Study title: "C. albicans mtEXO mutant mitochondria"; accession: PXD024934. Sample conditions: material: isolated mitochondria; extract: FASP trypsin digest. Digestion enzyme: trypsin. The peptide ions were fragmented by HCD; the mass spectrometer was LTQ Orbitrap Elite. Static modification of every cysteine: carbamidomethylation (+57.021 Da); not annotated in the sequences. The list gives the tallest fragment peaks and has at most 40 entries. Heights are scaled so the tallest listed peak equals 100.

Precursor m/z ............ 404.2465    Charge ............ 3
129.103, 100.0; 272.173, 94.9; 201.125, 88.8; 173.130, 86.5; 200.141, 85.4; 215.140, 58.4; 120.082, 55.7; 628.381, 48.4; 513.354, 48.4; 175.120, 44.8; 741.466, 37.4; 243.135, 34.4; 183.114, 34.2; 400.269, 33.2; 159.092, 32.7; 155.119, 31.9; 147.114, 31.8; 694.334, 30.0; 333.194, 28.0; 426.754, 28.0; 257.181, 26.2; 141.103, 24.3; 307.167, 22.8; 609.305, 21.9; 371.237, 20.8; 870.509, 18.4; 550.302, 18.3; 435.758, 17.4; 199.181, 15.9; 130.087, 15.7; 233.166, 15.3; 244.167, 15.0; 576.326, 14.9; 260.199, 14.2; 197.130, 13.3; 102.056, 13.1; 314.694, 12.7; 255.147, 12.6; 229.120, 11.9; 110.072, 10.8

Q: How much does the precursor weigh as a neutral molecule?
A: 1209.718 Da [(m/z − 1.00728) × 3].

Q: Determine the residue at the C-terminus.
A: Arginine [R].

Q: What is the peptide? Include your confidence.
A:
* NLLELDLKPR (very high)

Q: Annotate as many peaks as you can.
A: 102.056 imm. E, 175.120 y1, 200.141 a2, 255.147 y2-NH3, 257.181 y4^2, 272.173 y2, 314.694 y5^2, 371.237 y6^2, 400.269 y3, 426.754 y7-H2O^2, 435.758 y7^2, 513.354 y4, 628.381 y5, 741.466 y6, 870.509 y7